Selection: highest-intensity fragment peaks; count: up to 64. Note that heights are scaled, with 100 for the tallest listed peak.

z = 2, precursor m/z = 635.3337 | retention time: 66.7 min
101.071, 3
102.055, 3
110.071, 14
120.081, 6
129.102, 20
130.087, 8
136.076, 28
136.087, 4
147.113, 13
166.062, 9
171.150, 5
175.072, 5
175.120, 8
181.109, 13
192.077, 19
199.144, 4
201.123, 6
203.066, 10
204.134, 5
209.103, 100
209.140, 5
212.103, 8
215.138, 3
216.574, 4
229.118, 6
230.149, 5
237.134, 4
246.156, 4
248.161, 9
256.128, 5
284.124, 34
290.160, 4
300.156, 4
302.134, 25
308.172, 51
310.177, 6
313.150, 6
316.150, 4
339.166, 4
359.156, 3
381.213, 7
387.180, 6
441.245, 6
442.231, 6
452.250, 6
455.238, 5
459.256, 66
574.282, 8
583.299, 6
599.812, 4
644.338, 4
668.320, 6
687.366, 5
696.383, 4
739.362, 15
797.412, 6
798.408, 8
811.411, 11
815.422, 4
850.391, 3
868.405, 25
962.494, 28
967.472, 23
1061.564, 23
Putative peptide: AHVFQIDPNTK (near certain)
Mass error: +1.2 ppm
Intensity explained: 61%
Bond coverage: 9 of 10
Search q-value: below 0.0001
Measured neutral mass: 1268.653 Da
Order taken from the database: P8-N9
What each peak is: Q immonium (101.071), H immonium (110.071), F immonium (120.081), y1-H2O (129.102), y1-NH3 (130.087), y1 (147.113), a2 (181.109), internal-ID-CO (201.123), b2 (209.103), internal-HV-CO (209.140), internal-PN (212.103), internal-ID (229.118), y2-H2O (230.149), internal-HV (237.134), y2 (248.161), b3-H2O (290.160), b3 (308.172), internal-PNT (313.150), y4-H2O (441.245), y4-NH3 (442.231), b4 (455.238), y4 (459.256), y5 (574.282), b5 (583.299), y10++ (599.812), y6 (687.366), b6 (696.383), y7-H2O (797.412), b7 (811.411), y7 (815.422), y8 (962.494), y9 (1061.564)

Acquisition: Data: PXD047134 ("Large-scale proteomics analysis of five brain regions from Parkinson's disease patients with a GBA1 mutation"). The sample material stems from Homo sapiens. Non-targeted proteomics of post-mortem brain tissue from Parkinson's disease patients with a GBA1 mutation, idiopathic Parkinson's disease patients and matched controls. The study asks how protein levels and pathways differ between these groups across five brain regions. The sample was digested using trypsin. Instrument: Q Exactive HF (fragmentation by HCD).